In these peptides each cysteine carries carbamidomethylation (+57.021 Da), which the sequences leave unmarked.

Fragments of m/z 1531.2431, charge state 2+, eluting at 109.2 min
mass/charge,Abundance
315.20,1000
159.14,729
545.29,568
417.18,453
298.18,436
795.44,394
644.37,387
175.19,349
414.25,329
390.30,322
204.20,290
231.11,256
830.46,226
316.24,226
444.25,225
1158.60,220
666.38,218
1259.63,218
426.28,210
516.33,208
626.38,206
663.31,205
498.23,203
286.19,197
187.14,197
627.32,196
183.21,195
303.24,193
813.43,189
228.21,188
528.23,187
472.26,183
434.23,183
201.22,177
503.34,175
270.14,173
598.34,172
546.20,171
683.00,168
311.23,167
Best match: TEWQVGEVTYPAGSLLATTFDEYLSGAR 0.90
Modifications: none
Explained intensity: 53%
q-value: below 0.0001
Species: Mycolicibacterium smegmatis
Fragment assignments:
Imm-W	159.14
y(1)	175.19
y(2)-18	228.21
b(2)	231.11
y(3)-17	286.19
y(3)	303.24
y(4)	390.30
b(3)	417.18
y(5)	503.34
b(4)-17	528.23
b(4)	545.29
b(4) 13C	546.20
b(5)-18	626.38
b(5)	644.37
y(6)	666.38
y(7)	795.44
b(7)-17	813.43
b(7)	830.46
y(10)	1158.60
y(11)	1259.63

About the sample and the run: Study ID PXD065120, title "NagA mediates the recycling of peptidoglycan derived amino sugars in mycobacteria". The biological material was derived from Mycolicibacterium smegmatis. Sample conditions: material: whole cells; medium: Middlebrook 7H9; time: mid-exponential phase (OD600 0.8); genotype: wild type. For digestion, trypsin was used. MS/MS acquired on Orbitrap Fusion. Fragment tolerance: 0.5 m/z.